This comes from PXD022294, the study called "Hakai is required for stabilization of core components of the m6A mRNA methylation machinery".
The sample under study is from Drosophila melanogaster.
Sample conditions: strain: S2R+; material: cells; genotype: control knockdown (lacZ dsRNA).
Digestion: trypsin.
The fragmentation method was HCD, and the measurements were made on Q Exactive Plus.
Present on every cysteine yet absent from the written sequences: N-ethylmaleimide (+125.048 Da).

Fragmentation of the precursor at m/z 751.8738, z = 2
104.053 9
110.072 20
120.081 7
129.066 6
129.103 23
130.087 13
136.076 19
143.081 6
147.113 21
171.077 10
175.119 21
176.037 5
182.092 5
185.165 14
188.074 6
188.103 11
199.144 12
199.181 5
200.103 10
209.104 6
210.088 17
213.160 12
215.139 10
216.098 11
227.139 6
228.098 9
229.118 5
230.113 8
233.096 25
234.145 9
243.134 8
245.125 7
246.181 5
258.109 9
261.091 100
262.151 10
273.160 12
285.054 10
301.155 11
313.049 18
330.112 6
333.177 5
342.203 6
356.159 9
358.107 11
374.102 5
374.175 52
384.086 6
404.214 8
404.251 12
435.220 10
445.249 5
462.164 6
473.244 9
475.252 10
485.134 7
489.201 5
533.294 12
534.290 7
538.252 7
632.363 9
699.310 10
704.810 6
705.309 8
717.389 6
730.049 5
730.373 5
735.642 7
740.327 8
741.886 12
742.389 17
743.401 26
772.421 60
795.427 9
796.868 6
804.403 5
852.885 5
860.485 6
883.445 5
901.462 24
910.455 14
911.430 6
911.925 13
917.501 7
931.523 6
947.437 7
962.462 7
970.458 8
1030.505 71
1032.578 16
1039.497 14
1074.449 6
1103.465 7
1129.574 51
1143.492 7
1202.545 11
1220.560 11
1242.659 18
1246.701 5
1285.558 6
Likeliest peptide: MEIVEEPTVAAGEK
Conf.: secure
Mods: none
Formula: C64H107N15O24S
Share of listed intensity explained: 42%
Fragment matches: 147.113: y1; 333.177: y3; 404.214: y4; 475.252: y5; 772.421: y8; 901.462: y9; 1030.505: y10; 1129.574: y11; 1242.659: y12; 261.091: b2; 374.175: b3; 473.244: b4; 129.103: y1-H2O; 130.087: y1-NH3; 883.445: y9-H2O; 233.096: a2; 445.249: a4; 200.103: AAG internal; 258.109: AGE internal; 342.203: EIV internal; 104.053: immonium M